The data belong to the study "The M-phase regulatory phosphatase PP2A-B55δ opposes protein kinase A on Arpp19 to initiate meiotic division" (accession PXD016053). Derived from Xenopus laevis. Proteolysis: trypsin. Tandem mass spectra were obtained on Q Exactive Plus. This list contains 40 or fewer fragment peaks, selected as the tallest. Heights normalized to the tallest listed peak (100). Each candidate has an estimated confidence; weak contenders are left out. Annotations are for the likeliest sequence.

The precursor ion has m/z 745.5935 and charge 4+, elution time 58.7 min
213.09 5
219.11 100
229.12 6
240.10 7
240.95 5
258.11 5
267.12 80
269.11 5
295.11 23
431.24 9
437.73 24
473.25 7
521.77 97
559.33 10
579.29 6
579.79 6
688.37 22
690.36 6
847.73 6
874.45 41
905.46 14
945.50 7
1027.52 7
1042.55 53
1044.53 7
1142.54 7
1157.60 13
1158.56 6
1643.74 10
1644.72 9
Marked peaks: {"431.24": "y3", "559.33": "y4", "688.37": "y5", "874.45": "y6", "437.73": "y6^2", "945.50": "y7", "473.25": "y7^2", "1042.55": "y8", "521.77": "y8^2", "579.29": "y9^2", "690.36": "y16^3", "295.11": "b2", "267.12": "a2", "213.09": "int(DP)", "229.12": "int(DL)", "240.10": "int(EQ-H2O)", "258.11": "int(EQ)", "579.79": "y9^2 isotope"}
Potential peptides: {"YMEQEDDWDRDLLLDPAWEKQQR": "good"}
Modifications: none
Theoretical neutral mass: 2978.3505 Da
Explained intensity: 69%
Cleavages seen: 9 of 22
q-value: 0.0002
Observed mass: 2978.345 Da
Order not fixed by the main ion series: Y1-M2, E3-D7, W8-L14, Q21-R23